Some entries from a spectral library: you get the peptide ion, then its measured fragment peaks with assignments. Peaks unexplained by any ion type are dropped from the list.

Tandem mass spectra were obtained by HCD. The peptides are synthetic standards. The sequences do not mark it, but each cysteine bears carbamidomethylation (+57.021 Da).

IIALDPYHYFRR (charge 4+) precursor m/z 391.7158
157.134 | 298 <int. IA-CO>
175.119 | 16 <y1>
185.128 | 172 <int. IA>
199.180 | 333 <a2>
201.123 | 10 <int. LD-CO>
227.175 | 92 <b2>
229.118 | 26 <int. LD>
298.212 | 21 <b3>
300.155 | 61 <int. ALD>
346.847 | 195 <y7 3+>
385.190 | 49 <y8 3+>
389.709 | 56 <y5 2+>
413.240 | 11 <int. IALD>
422.883 | 33 <y9 3+>
446.563 | 139 <y10 3+>
471.240 | 52 <y6 2+>
484.258 | 36 <y11 3+>
511.255 | 22 <y7-NH3 2+>
519.767 | 1000 <y7 2+>
568.274 | 15 <y8-H2O 2+>
568.771 | 25 <y8-NH3 2+>
577.280 | 750 <y8 2+>
633.822 | 313 <y9 2+>
669.341 | 198 <y10 2+>
Certainty: secure

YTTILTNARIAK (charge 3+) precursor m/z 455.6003
129.102 | 32 <y1-H2O>
130.086 | 22 <y1-NH3>
136.076 | 583 <Imm-Y>
147.113 | 50 <y1>
185.092 | 14 <int. TT-H2O>
187.144 | 167 <int. TI-CO>
197.129 | 21 <int. TI-H2O>
199.181 | 17 <int. IL-CO>
203.103 | 19 <int. TT>
215.139 | 124 <int. TI>
218.150 | 20 <y2>
227.175 | 13 <int. IL>
237.123 | 397 <a2>
247.108 | 66 <b2-H2O>
265.118 | 205 <b2>
298.176 | 32 <int. TTI-H2O>
316.187 | 16 <int. TTI>
328.223 | 22 <int. TIL>
348.155 | 71 <b3-H2O>
387.235 | 106 <y7 2+>
434.772 | 20 <y8-H2O 2+>
443.777 | 447 <y8 2+>
449.598 | 110 <prec-H2O 3+>
461.239 | 15 <b4-H2O>
491.314 | 13 <y9-H2O 2+>
500.319 | 258 <y9 2+>
541.838 | 66 <y10-H2O 2+>
550.843 | 1000 <y10 2+>
558.372 | 22 <y5>
592.364 | 36 <y11-H2O 2+>
601.367 | 427 <y11 2+>
672.415 | 57 <y6>
773.464 | 131 <y7>
886.547 | 140 <y8>
Certainty: secure

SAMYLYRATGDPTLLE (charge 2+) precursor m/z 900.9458
104.052 | 79 <Imm-M>
136.076 | 184 <Imm-Y>
148.060 | 124 <y1>
227.175 | 142 <int. LL>
261.144 | 517 <y2>
290.116 | 118 <b3>
312.190 | 92 <int. PTL>
453.180 | 112 <b4>
538.273 | 128 <a5>
566.263 | 87 <b5>
572.330 | 321 <y5>
609.309 | 91 <y11-H2O 2+>
615.291 | 102 <b11 2+>
705.328 | 439 <b13-H2O 2+>
714.335 | 310 <b13 2+>
726.360 | 450 <y7-H2O>
747.876 | 107 <y13-NH3 2+>
761.875 | 238 <b14-H2O 2+>
770.875 | 183 <b14 2+>
771.382 | 189 <b14 2+ iso1>
827.417 | 95 <b15 2+>
885.435 | 140 <b7>
891.932 | 155 <prec-H2O 2+>
956.475 | 130 <b8>
1057.512 | 364 <b9>
1114.539 | 143 <b10>
1229.562 | 1000 <b11>
1235.635 | 97 <y11>
1348.713 | 87 <y12>
1409.654 | 246 <b13-H2O>
1427.670 | 293 <b13>
1540.748 | 481 <b14>
Certainty: secure

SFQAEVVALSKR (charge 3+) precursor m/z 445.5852
120.081 | 86 <Imm-F>
175.119 | 33 <y1>
200.103 | 35 <int. QA>
201.087 | 46 <int. AE>
207.112 | 1000 <a2>
235.107 | 222 <b2>
276.134 | 28 <int. FQ>
287.687 | 40 <y5 2+>
300.154 | 39 <int. AEV>
329.145 | 36 <int. QAE>
337.221 | 60 <y6 2+>
363.166 | 38 <b3>
367.552 | 23 <y10 3+>
386.755 | 92 <y7 2+>
390.245 | 81 <y3>
416.574 | 83 <y11 3+>
439.580 | 23 <prec-H2O 3+>
439.911 | 31 <prec-NH3 3+>
442.271 | 42 <y8-H2O 2+>
451.276 | 105 <y8 2+>
486.795 | 518 <y9 2+>
503.329 | 87 <y4>
541.819 | 534 <y10-H2O 2+>
542.313 | 728 <y10-NH3 2+>
550.824 | 727 <y10 2+>
574.366 | 229 <y5>
624.358 | 47 <y11 2+>
662.313 | 22 <b6>
673.435 | 185 <y6>
772.503 | 88 <y7>
901.545 | 60 <y8>
Certainty: secure

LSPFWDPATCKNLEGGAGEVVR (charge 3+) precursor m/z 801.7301
120.081 | 15 <Imm-F>
173.129 | 25 <a2>
201.123 | 39 <b2>
431.206 | 15 <int. PFW>
445.245 | 14 <b4>
546.236 | 79 <int. PFWD>
559.324 | 15 <y5>
631.321 | 32 <b5>
687.379 | 13 <y7>
735.026 | 1000 <y20 3+>
744.399 | 80 <y8>
746.352 | 26 <b6>
764.038 | 91 <y21 3+>
795.730 | 105 <prec-H2O 3+>
829.421 | 263 <y16 2+>
873.440 | 51 <y9>
886.933 | 118 <y17 2+>
979.974 | 128 <y18 2+>
1015.485 | 26 <b9>
1053.510 | 37 <y19 2+>
1102.036 | 107 <y20 2+>
1145.548 | 15 <y21 2+>
Certainty: secure